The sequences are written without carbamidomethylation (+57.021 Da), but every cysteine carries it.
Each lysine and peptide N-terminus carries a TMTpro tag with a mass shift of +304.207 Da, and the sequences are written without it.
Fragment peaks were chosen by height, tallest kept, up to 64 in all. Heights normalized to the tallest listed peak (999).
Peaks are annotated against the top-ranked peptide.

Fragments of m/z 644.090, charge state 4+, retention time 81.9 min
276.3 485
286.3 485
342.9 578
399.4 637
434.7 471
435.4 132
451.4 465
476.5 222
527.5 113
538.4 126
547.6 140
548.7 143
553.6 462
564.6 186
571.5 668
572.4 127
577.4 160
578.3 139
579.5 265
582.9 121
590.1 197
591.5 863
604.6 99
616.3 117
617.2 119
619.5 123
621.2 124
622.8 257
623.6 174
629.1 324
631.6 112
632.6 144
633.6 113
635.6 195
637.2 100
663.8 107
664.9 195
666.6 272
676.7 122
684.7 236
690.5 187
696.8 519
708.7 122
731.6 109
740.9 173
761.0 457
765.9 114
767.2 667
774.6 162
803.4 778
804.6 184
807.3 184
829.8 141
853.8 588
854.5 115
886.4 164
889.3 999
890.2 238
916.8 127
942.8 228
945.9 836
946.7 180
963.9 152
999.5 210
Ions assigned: 276.3: y2, 286.3: b2(2+), 342.9: b3(2+), 399.4: b4(2+), 553.6: b12(3+) or b2-18, 571.5: b2, 572.4: b2 isotope, 577.4: y4, 629.1: b14(3+), 666.6: b3-18 or b15(3+), 684.7: b3, 690.5: y5, 696.8: b10(2+), 761.0: b11(2+), 767.2: b17(3+), 774.6: y12(2+), 829.8: b12(2+), 853.8: y14(2+), 886.4: b13(2+), 889.3: y15(2+), 916.8: y7, 942.8: b14(2+), 945.9: y16(2+), 999.5: b15(2+)
Proposed peptide: EHILATGSYDEHILLWDTR
Confidence in the match: 99%
Chemical formula: C110[13C]7H178N28[15N]2O35; Calculated mass: 2572.3246 Da; Explained intensity: 55%; Bonds covered: 12 of 18; Source protein: Diphthine methyltransferase (DPH7, Q9BTV6); Position in protein: 252-270

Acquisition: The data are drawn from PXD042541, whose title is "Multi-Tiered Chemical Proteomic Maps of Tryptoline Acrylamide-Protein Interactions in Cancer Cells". The sample material stems from Homo sapiens. Experimental condition: strain: Ramos; material: cells. Enzyme: trypsin. The method of fragmentation was CID. Expect fragment mass errors of up to 0.5 m/z.